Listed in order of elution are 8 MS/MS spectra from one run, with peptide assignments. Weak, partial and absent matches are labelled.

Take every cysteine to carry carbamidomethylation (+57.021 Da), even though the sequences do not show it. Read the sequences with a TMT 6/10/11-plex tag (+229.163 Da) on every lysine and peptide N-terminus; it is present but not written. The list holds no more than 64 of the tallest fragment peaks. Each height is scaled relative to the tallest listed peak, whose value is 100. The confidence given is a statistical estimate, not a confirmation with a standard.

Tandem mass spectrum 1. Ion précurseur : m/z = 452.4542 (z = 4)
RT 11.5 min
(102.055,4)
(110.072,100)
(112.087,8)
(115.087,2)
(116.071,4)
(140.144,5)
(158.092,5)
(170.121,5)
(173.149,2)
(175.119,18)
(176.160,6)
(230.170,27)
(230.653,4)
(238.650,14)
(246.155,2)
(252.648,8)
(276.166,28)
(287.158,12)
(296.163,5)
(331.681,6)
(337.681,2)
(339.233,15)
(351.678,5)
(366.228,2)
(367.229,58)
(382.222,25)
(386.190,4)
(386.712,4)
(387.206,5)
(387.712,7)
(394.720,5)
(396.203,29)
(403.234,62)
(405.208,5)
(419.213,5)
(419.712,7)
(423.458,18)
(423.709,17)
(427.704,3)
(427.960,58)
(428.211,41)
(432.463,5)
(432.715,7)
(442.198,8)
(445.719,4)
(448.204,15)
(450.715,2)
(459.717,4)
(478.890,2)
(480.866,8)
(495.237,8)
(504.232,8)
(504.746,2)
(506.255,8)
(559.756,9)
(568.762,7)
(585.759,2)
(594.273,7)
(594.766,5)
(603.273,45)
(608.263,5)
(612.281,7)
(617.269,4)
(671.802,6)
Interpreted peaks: 102.055 [imm(E)], 110.072 [imm(H)], 112.087 [imm(R-17)], 158.092 [y1-17], 175.119 [y1], 230.170 [cleaved tag], 252.648 [b2^2], 276.166 [y2], 287.158 [b3-98^2], 331.681 [y5^2], 339.233 [a1], 351.678 [b4-98^2], 367.229 [b1], 396.203 [y6^2], 405.208 [y3], 427.960 [parent-98^4], 428.211 [parent-98^4 isotope], 448.204 [parent-17^4], 459.717 [b6-98^2], 480.866 [y11^3], 495.237 [y8-18^2], 504.232 [y8^2], 506.255 [y4], 559.756 [y9-18^2], 568.762 [y9^2], 603.273 [y10-98^2], 671.802 [y11-98^2]
Possible sequences:
1. HHS[Phospho]ESEERTETR (0.75)
2. HHSES[Phospho]EERTETR (0.25)

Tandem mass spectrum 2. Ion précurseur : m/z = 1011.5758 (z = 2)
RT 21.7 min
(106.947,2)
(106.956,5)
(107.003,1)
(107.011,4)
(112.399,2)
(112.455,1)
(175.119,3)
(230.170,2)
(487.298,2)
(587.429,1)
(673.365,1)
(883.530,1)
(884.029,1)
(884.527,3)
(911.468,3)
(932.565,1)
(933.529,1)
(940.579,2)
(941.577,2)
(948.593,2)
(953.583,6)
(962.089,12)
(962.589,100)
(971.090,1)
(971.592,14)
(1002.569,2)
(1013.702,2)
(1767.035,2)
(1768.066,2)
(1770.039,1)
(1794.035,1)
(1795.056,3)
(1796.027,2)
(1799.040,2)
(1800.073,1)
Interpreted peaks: 175.119 [y1], 230.170 [cleaved tag], 487.298 [y5], 587.429 [b1], 673.365 [y7], 911.468 [y9], 962.589 [parent-98^2], 1002.569 [parent-18^2], 1013.702 [b3-98]
Possible sequences:
1. KKS[Phospho]HTGEAAAVR (0.90)

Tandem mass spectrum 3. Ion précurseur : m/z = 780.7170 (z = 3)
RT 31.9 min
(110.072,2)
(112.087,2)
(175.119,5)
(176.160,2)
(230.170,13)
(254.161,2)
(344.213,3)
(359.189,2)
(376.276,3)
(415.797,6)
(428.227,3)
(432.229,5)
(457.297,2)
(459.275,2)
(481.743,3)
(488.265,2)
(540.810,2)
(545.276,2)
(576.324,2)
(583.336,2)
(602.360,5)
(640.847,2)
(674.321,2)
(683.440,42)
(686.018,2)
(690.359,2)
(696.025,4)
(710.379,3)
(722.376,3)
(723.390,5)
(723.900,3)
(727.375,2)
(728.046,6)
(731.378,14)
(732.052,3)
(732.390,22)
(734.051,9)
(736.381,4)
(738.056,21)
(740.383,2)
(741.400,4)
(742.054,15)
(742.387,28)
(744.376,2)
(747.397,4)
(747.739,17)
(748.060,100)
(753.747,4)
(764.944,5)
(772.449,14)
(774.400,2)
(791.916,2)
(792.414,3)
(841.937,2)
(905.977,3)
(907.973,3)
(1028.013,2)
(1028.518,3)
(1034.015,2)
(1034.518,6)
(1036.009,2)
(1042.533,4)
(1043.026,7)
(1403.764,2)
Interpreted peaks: 112.087 [imm(R-17)], 175.119 [y1], 230.170 [cleaved tag], 428.227 [y4-98], 432.229 [b2], 459.275 [b4^2], 481.743 [y8-98^2], 540.810 [b5^2], 576.324 [b6^2], 640.847 [b7^2], 748.060 [parent-98^3], 905.977 [y13-98^2], 907.973 [b11^2], 1034.518 [b14-98^2]
Possible sequences:
1. SDKQYAENYTRPSS[Phospho]R (0.60)
2. SDKQYAENYTRPS[Phospho]SR (0.35)

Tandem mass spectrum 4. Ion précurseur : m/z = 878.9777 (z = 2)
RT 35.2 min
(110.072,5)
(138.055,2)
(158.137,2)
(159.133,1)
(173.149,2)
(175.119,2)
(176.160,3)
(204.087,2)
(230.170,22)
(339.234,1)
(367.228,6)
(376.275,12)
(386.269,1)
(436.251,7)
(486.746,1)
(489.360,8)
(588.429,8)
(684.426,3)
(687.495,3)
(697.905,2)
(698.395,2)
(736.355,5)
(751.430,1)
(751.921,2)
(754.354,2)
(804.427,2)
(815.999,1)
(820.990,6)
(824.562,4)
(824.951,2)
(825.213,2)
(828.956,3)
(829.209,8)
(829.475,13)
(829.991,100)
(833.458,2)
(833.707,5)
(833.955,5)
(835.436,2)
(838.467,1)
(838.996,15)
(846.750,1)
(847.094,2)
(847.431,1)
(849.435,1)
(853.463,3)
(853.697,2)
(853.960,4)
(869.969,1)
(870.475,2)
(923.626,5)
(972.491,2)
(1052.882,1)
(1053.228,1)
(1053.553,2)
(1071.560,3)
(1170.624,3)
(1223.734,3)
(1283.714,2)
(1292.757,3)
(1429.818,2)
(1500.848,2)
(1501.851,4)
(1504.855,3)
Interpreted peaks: 110.072 [imm(H)], 230.170 [cleaved tag], 339.234 [a1], 367.228 [b1], 376.275 [y1], 436.251 [b2-98], 486.746 [b7-98^2], 489.360 [y2], 588.429 [y3], 687.495 [y4], 736.355 [b5-98], 824.562 [y5], 829.991 [parent-98^2], 835.436 [b6-98], 869.969 [parent-18^2], 870.475 [parent-17^2], 923.626 [y6], 972.491 [b7-98], 1071.560 [b8-98], 1170.624 [b9-98], 1223.734 [y9], 1283.714 [b10-98], 1292.757 [y10-98]
Possible sequences:
1. HS[Phospho]GQDVHVVLK (0.99)

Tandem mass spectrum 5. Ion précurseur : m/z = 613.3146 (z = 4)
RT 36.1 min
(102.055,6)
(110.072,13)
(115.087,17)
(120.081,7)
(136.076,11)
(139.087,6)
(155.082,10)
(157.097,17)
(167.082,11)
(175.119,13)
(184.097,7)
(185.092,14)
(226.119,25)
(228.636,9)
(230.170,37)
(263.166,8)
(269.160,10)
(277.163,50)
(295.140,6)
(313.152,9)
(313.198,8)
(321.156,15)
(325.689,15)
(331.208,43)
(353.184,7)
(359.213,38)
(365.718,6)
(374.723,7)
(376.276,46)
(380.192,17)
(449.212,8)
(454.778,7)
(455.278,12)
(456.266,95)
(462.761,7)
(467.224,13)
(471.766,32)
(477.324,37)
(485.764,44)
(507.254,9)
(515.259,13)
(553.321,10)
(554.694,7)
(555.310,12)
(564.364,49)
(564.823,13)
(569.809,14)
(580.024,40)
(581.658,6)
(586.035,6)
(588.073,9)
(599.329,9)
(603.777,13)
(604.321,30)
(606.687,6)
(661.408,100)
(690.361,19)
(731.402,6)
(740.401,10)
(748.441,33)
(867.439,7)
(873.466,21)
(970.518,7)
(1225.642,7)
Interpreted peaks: 102.055 [imm(E)], 155.082 [int. PG], 157.097 [int. SP-28], 167.082 [int. SP-18], 185.092 [int. SP], 226.119 [int. PQ], 230.170 [cleaved tag], 295.140 [int. PQS-18], 313.152 [int. PQS], 331.208 [y4^2], 353.184 [int. PPAS], 359.213 [b1], 365.718 [y5-18^2], 374.723 [y5^2], 376.276 [y1], 380.192 [int. PGPQ], 456.266 [b2], 467.224 [int. PGPQS], 477.324 [y2], 507.254 [int. PPASPG], 553.321 [b3], 555.310 [y9-18^2], 661.408 [y4], 740.401 [y13^2], 748.441 [y5], 873.466 [b7-98], 970.518 [b8-98], 1225.642 [b11-98]
Possible sequences:
1. EPPPPGS[Phospho]PPASPGPQSPSTK (0.98)

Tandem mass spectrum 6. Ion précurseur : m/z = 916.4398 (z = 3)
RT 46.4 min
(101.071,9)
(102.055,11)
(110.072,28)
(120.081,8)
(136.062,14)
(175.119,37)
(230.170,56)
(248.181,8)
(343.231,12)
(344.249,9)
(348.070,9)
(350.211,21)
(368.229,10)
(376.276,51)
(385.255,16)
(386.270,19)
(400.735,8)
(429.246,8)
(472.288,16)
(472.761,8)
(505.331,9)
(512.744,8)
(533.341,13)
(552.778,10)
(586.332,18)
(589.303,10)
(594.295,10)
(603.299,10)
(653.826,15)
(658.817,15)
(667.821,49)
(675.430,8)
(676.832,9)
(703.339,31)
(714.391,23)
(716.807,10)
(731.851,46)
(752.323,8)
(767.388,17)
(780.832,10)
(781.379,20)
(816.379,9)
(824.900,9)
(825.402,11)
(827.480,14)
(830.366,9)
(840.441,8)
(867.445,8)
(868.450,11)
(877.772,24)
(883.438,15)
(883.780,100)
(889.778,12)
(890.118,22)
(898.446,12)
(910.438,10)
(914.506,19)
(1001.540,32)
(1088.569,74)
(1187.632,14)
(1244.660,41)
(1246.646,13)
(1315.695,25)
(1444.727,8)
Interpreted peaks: 101.071 [imm(Q)], 102.055 [imm(E)], 120.081 [imm(F)], 175.119 [y1], 230.170 [cleaved tag], 350.211 [b4-98^2], 368.229 [y3-17], 385.255 [y3], 386.270 [b1], 400.735 [b5-98^2], 429.246 [b6-98^2], 472.288 [y4], 472.761 [b7-98^2], 512.744 [b7-18^2], 533.341 [b2], 552.778 [b8-98^2], 586.332 [y5], 603.299 [b9-98^2], 667.821 [b10-98^2], 703.339 [b11-98^2], 714.391 [y6], 716.807 [b10^2], 731.851 [b12-98^2], 752.323 [b11^2], 780.832 [b12^2], 781.379 [b13-98^2], 824.900 [b14-98^2], 825.402 [b14-98^2 isotope], 827.480 [y7], 830.366 [b13^2], 883.780 [parent-98^3], 898.446 [b5], 910.438 [parent-18^3], 914.506 [y8], 1001.540 [y9], 1088.569 [y10], 1187.632 [y11], 1244.660 [y12], 1315.695 [y13], 1444.727 [y14]
Possible sequences:
1. RFPS[Phospho]TGSCTEAGVSSSLQNSPIR (0.95)

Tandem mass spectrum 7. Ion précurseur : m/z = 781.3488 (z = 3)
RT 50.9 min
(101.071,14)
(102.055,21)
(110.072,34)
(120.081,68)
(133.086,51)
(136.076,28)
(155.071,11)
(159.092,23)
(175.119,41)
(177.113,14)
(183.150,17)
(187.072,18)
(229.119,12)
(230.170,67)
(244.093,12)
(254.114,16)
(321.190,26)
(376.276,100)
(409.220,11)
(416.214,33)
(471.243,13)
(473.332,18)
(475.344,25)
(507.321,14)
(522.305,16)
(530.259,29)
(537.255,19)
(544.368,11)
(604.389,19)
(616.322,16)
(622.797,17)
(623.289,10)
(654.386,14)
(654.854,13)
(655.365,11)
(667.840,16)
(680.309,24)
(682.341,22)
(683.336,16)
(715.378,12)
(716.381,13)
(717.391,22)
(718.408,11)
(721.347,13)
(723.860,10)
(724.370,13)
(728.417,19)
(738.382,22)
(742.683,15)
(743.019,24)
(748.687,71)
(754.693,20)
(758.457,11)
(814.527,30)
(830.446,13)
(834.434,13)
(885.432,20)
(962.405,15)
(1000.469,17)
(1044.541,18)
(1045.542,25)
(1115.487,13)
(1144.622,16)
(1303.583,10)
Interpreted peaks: 102.055 [imm(E)], 120.081 [imm(F)], 159.092 [imm(W)], 175.119 [y1], 230.170 [cleaved tag], 321.190 [b3-98^2], 409.220 [y3], 471.243 [b6-98^2], 522.305 [y4], 622.797 [b9-98^2], 680.309 [b10-98^2], 721.347 [b3-18], 738.382 [y6], 748.687 [parent-98^3], 885.432 [y7], 1000.469 [y8], 1115.487 [y9], 1303.583 [y11]
Possible sequences:
1. RWS[Phospho]GNESTDDFSELSFR (0.98)

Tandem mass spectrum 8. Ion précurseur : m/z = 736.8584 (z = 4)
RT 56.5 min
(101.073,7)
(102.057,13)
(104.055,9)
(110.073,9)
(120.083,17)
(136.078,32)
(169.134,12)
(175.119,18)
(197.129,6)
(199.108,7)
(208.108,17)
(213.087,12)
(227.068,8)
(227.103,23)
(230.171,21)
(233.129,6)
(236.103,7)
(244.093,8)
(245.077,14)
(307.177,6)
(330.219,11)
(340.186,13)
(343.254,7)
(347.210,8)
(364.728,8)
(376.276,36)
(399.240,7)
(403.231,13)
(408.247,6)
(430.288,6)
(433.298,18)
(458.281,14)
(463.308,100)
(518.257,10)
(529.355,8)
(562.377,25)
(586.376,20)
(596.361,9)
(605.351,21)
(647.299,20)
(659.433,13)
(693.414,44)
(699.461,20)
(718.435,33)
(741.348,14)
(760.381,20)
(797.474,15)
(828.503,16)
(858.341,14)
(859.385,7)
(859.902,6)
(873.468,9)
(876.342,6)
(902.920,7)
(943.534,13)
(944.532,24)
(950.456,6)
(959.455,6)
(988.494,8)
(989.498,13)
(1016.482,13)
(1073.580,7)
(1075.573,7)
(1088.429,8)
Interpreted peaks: 104.055 [imm(M)], 110.073 [imm(H)], 120.083 [imm(F)], 169.134 [int. PV-28], 197.129 [int. PV], 199.108 [int. PE-28], 227.103 [int. PE], 230.171 [cleaved tag], 330.219 [y4^2], 340.186 [int. LPE], 343.254 [b1], 364.728 [y5-98^2], 376.276 [y1], 408.247 [y6-98^2], 430.288 [a2], 458.281 [b2], 463.308 [y2], 562.377 [y3], 605.351 [b3], 659.433 [y4], 718.435 [b4], 797.474 [b5-18], 902.920 [b13^2], 944.532 [b6], 950.456 [b14-18^2], 959.455 [b14^2], 1016.482 [b15^2], 1075.573 [b7]
Possible sequences:
1. LDFLPEMMVDHCSLNSS[Phospho]PVSK (0.95)

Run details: Sample: Mus musculus. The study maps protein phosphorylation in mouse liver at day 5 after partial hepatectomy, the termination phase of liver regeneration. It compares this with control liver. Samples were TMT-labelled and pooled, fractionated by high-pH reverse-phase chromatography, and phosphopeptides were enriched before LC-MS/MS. Liver lysed in 8 M urea, reduced, alkylated and trypsin-digested. Peptides TMT-labelled and pooled, fractionated by high-pH reverse-phase HPLC into 12 fractions, IMAC phosphopeptide enrichment, then LC-MS/MS on a Q Exactive Plus. Proteins were subjected to digestion with trypsin. Spectra were acquired by HCD fragmentation; the instrument was Q Exactive Plus.